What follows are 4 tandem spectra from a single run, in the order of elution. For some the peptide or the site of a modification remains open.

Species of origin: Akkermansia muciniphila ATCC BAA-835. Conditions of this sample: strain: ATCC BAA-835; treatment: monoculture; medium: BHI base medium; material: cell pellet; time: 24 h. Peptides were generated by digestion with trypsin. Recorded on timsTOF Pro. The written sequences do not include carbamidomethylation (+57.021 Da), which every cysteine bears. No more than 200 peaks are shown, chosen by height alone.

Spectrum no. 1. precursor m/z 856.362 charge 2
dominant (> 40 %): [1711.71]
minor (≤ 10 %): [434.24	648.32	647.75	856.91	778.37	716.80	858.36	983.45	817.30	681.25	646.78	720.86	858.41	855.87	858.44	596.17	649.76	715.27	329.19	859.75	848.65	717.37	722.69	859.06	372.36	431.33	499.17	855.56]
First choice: no peptide assigned

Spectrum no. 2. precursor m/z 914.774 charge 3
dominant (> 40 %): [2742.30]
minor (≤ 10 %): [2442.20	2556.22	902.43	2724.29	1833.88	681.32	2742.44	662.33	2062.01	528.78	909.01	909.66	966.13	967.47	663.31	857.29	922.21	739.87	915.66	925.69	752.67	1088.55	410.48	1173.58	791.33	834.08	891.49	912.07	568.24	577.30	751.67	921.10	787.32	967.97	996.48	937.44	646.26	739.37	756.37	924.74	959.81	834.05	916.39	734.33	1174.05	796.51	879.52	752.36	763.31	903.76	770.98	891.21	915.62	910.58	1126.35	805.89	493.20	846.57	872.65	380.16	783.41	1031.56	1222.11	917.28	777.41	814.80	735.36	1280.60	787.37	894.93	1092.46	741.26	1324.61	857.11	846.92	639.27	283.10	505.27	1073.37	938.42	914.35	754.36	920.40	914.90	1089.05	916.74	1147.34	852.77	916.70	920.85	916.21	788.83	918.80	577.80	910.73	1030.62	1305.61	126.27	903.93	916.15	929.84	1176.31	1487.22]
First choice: no reliable match

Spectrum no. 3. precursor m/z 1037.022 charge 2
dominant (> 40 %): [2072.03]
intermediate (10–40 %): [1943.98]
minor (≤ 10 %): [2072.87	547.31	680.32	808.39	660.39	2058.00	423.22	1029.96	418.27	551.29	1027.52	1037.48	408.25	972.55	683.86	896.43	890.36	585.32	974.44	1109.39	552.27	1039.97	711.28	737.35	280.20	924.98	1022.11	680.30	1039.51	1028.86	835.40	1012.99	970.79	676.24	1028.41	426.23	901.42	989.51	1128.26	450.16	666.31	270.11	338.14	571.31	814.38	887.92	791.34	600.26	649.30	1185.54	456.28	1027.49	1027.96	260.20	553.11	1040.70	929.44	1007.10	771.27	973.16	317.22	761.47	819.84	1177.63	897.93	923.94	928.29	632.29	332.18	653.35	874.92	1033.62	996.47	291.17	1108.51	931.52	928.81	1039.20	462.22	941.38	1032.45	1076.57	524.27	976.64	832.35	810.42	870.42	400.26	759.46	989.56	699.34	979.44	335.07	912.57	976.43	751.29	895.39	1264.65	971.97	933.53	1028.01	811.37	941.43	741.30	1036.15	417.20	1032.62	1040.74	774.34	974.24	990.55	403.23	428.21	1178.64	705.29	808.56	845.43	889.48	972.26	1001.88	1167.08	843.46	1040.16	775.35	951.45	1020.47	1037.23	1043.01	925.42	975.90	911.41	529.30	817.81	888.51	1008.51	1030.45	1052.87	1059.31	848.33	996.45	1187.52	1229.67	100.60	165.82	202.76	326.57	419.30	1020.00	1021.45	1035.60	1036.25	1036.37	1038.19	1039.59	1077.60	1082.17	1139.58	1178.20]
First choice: unassigned
Seems to contain ions of: GAPPLDEQSTSTEVLETGIK (2+, m/z 1036.52): y3 317.22, y4 418.27, y5 547.31, b6 551.29, y6 660.39, b7 680.32, y7 759.46, b8 808.39, y11 1177.63, y18 1943.98

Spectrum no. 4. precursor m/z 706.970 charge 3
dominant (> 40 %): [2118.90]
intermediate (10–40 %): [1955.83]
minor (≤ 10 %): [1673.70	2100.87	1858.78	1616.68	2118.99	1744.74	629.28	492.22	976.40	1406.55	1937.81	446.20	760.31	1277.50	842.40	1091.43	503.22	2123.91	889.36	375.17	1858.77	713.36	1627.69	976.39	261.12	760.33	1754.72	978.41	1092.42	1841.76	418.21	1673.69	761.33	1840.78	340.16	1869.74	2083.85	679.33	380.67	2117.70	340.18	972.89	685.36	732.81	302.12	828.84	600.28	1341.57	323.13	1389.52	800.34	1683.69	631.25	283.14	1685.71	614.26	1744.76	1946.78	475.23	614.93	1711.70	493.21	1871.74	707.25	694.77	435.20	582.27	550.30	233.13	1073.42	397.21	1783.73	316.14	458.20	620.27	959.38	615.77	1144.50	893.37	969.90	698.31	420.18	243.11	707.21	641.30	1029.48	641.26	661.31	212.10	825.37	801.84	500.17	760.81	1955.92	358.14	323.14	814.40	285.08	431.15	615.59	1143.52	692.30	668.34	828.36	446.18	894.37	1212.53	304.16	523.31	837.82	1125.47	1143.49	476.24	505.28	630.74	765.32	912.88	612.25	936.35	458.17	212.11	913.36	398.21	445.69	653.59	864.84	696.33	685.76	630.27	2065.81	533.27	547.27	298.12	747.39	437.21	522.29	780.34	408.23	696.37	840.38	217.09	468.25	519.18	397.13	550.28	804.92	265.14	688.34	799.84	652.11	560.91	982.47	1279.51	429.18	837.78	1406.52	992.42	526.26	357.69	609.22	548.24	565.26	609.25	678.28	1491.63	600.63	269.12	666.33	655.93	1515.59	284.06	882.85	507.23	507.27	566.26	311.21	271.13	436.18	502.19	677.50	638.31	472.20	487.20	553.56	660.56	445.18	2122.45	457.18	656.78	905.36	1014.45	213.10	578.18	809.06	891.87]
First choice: no reliable match